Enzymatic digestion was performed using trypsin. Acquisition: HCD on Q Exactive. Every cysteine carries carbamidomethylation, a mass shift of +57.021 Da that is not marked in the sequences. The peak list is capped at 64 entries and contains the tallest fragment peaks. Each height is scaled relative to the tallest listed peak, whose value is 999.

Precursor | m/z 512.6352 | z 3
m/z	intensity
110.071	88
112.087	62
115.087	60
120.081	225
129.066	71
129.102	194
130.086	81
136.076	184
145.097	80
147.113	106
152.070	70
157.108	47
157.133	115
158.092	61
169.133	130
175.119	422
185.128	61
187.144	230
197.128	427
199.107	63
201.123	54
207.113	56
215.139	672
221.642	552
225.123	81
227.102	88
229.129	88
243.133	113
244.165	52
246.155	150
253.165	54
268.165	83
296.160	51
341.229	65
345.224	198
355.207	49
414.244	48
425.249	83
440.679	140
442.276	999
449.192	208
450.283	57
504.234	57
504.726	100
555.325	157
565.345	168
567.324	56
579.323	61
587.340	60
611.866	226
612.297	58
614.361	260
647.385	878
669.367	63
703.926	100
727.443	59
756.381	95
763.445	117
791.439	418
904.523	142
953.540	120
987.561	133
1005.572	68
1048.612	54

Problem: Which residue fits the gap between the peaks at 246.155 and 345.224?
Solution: The difference is 99.069, which corresponds to valine (V), residue mass 99.068.

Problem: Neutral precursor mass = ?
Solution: The expression (m/z − 1.00728) × 3 evaluates to 1534.884 Da.

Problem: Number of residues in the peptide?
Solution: Length: 14 residues.

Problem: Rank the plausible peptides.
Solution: ELALRPELTAPVAR [99%]

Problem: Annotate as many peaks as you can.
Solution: 112.087 is immonium R-NH3, 157.108 is y1-H2O+, 157.133 is internal LA-CO, 158.092 is y1-NH3+, 169.133 is internal PV-CO, 175.119 is y1+, 185.128 is internal LA, 197.128 is internal PV, 199.107 is internal PE-CO, 215.139 is a2+, 221.642 is y4++, 225.123 is b2-H2O+, 227.102 is internal PE, 229.129 is y2-NH3+, 243.133 is b2+, 246.155 is y2+, 268.165 is internal APV, 296.160 is b3-H2O+, 341.229 is internal ALR, 345.224 is y3+, 425.249 is y4-NH3+, 442.276 is y4+, 555.325 is y10++, 565.345 is b5-H2O+, 587.340 is b11-H2O++, 611.866 is y11++, 614.361 is y6+, 647.385 is y12++, 703.926 is y13++, 727.443 is y7+, 791.439 is b7-H2O+, 904.523 is b8-H2O+, 953.540 is y9+, 1005.572 is b9-H2O+